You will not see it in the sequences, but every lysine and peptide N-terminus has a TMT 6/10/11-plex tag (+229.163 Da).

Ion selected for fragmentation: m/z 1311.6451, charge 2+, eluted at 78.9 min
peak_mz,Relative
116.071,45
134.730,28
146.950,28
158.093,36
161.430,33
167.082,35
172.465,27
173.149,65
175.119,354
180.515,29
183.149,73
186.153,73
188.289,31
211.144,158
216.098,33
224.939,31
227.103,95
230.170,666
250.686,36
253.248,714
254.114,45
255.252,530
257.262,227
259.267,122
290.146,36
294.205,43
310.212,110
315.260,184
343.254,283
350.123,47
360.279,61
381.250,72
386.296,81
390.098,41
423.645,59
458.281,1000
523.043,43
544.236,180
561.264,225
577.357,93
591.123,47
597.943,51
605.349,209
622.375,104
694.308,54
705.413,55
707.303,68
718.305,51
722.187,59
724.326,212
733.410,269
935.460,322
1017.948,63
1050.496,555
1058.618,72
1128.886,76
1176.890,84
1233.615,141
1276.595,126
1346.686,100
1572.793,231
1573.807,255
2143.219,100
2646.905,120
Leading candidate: LDFQSDDPELPLVAEYPSSDR
Chance of being right: 99%
PTMs: only the fixed ones
Chemical formula: C113[13C]4H177N26[15N]O41
Monoisotopic mass: 2621.2700 Da
Precursor error: +2.2 ppm
Share of listed intensity explained: 65%
Cleavages seen: 12 of 20
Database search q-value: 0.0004
Source protein: Protein transport protein Sec31B (KIW84_075147, A0A9D4ZXQ5)
Position in protein: 46-66
Stretches of unproven order: S5-D6, P8-E9, P11-E15, P17-S19
Fragment assignments: b2 = 458.281 | intact tag = 230.170 | b7 = 1050.496 | y1 = 175.119 | b6 = 935.460 | b1 = 343.254 | b4 = 733.410 | y14 isotope = 1573.807 | y14 = 1572.793 | y5 = 561.264 | y6 = 724.326 | b3 = 605.349 | a1 = 315.260 | y5-NH3 = 544.236 | int LP = 211.144 | y11 = 1233.615 | b9 = 1276.595 | int PLV = 310.212 | y12 = 1346.686 | int PE = 227.103 | a3 = 577.357 | int LP-CO = 183.149 | int PLVA = 381.250 | y6-NH3 = 707.303 | a4 = 705.413 | y1-NH3 = 158.093 | y2 = 290.146 | int QS = 216.098

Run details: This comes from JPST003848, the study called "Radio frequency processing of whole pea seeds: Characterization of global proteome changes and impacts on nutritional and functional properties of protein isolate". Taxonomy: Lathyrus oleraceus subsp. oleraceus. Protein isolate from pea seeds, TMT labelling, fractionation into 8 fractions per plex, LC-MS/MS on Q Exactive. Experimental condition: material: seed protein isolate. Enzymatic digestion was performed using trypsin. Instrument of acquisition: Q Exactive.